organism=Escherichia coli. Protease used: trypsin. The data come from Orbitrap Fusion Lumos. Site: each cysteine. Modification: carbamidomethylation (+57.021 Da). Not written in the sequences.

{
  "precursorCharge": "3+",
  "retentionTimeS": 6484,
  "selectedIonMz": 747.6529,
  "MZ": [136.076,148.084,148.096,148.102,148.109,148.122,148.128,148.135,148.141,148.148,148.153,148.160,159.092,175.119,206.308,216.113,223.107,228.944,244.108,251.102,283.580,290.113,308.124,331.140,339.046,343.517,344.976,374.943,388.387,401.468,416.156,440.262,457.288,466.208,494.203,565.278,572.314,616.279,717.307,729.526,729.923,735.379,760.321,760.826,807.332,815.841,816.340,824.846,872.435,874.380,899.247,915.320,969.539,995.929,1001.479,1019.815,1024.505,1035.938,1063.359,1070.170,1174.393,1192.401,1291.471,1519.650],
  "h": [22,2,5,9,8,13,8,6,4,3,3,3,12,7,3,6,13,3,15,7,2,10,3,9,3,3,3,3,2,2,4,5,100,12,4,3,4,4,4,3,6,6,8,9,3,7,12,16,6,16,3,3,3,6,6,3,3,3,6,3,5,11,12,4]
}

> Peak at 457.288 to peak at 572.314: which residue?
The distance between the peaks is 115.026, which fits the residue mass of aspartate (D), 115.027.

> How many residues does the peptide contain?
19 residues long.

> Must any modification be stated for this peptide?
None.

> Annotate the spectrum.
- 175.119: y1
- 457.288: y4
- 572.314: y5
- 735.379: y6
- 872.435: y7
- 1001.479: y8
- 1519.650: y13
- 760.321: y13++
- 824.846: y14++
- 874.380: y15++
- 995.929: y17++
- 251.102: b2
- 308.124: b3
- 494.203: b4
- 440.262: y4-NH3
- 815.841: y14-H2O++
- 290.113: b3-H2O
- 223.107: a2
- 466.208: a4
- 216.113: int GW-CO
- 244.108: int GW
- 331.140: int SGW
- 416.156: int HYD
- 136.076: imm(Y)
- 159.092: imm(W)
- 760.826: y13++ isotope
- 816.340: y14-H2O++ isotope

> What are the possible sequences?
YSGWVESSDNDEHYDPGKR
Posterior probability: 99%
Alternative assignments: nothing close